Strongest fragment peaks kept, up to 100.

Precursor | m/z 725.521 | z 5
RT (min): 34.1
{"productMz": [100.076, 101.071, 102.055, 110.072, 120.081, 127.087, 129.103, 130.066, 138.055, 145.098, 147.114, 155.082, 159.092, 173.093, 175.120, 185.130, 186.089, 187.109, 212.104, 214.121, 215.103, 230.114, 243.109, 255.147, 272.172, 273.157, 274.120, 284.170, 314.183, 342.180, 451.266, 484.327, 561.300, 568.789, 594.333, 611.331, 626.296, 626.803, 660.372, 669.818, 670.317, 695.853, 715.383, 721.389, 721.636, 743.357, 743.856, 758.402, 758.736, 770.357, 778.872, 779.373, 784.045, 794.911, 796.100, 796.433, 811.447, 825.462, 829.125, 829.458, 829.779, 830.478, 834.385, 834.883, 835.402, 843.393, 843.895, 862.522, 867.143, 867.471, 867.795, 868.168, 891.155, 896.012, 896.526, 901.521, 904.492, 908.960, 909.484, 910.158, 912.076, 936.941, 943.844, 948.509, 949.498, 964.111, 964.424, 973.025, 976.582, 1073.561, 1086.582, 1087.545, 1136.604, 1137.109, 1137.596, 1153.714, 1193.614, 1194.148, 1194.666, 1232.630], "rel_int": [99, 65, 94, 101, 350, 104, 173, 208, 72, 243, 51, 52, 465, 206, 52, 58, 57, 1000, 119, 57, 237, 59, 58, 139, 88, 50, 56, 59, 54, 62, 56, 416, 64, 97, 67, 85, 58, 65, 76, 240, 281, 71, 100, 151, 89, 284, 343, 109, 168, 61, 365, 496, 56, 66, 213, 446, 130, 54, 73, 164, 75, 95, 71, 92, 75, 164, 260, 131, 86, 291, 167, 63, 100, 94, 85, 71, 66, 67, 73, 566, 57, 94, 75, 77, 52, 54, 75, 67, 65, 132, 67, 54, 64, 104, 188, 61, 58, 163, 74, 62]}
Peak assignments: imm(Q) = 101.071 | imm(E) = 102.055 | imm(H) = 110.072 | imm(F) = 120.081 | y1-H2O = 129.103 | y1 = 147.114 | imm(W) = 159.092 | a2 = 187.109 | b2 = 215.103 | y2 = 284.170 | y10++ = 568.789 | y5 = 611.331 | y11++ = 626.296 | y11++ isotope = 626.803 | y12++ = 669.818 | y12++ isotope = 670.317 | y13++ = 743.357 | y13++ isotope = 743.856 | y14-NH3++ = 770.357 | y14++ = 778.872 | y14++ isotope = 779.373 | y7 = 811.447 | y15-H2O++ = 834.385 | y15-NH3++ = 834.883 | y15++ = 843.393 | y15++ isotope = 843.895 | y8 = 948.509
Assignment: DVDGSNFDENKWNSGSWEAFSDGMHSIAQQHK
Conf.: 90%
Alternatives: nothing close
Mods: none; Formula: C155H219N45O55S; Calculated monoisotopic mass: 3622.5444 Da; Intensity explained: 42%; Bond coverage: 12 of 31; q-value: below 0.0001; Neutral mass: 3622.569 Da; Residues the ladder does not order: D1-V2, D3-W17, G23-M24, S26-I27, A28-Q30
Looks chimeric with: ATGANVITNIKDLSAQDLGDAGLVEERK/4 at m/z 725.39, with b2 = 173.093 | b3 = 230.114 | y4 = 561.300 | y5 = 660.372 | y7 = 830.478 | y8 = 901.521 | y10 = 1073.561

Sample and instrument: Species listed for the study: Nitratidesulfovibrio vulgaris str. Hildenborough and Methanococcus maripaludis S2. Proteins were proteolysed with trypsin. Instrument used: Orbitrap Exploris 480. Fragmentation used: HCD.